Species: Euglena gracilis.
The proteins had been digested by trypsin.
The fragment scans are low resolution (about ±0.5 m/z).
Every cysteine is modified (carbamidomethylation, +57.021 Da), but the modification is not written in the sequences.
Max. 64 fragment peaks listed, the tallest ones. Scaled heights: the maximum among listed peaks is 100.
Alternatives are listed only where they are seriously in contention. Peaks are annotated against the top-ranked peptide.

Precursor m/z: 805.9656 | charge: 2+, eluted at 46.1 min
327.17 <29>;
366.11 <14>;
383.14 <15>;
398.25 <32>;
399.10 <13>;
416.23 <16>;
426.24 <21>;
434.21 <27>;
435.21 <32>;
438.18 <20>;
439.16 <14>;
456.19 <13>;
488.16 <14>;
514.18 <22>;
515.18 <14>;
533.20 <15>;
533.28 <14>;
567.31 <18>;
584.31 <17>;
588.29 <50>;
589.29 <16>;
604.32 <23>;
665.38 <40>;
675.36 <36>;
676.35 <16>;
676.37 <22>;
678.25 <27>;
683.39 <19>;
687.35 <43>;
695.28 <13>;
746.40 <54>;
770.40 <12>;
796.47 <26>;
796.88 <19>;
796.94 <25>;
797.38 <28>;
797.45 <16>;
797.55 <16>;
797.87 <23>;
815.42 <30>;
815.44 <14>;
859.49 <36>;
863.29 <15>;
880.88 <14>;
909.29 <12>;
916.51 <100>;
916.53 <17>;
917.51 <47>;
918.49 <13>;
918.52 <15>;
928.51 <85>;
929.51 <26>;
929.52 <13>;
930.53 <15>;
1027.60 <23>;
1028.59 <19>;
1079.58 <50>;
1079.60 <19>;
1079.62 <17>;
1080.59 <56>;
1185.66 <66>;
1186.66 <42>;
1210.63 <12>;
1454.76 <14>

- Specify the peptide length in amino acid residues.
  The peptide has 16 residues.

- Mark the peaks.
  - y_4, 416.23
- y_6 +GD, 588.29
- y_7 +V, 687.35
- y_8 +Q, 815.42
- y_9 +L, 928.51
- y_10 +V, 1027.60
- y_12 +GT, 1185.66
- b_3 +IVN, 327.17
- b_4 +V, 426.24
- b_6 +GT, 584.31
- b_7 +V, 683.39
- b_8 +L, 796.47
- b_11 +QVG, 1080.59
- b_6-NH3, 567.31
- b_7-H2O, 665.38
- y_4-H2O or a_4, 398.25
- y_10++ or y_5-NH3, 514.18
- precursor-H2O++, 796.94
- y_6 isotope, 589.29
- y_9 isotope, 929.51
- y_10 isotope, 1028.59
- y_12 isotope, 1186.66

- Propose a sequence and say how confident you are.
  #1 IVNVGTVLQVGDGIAR, probability 99%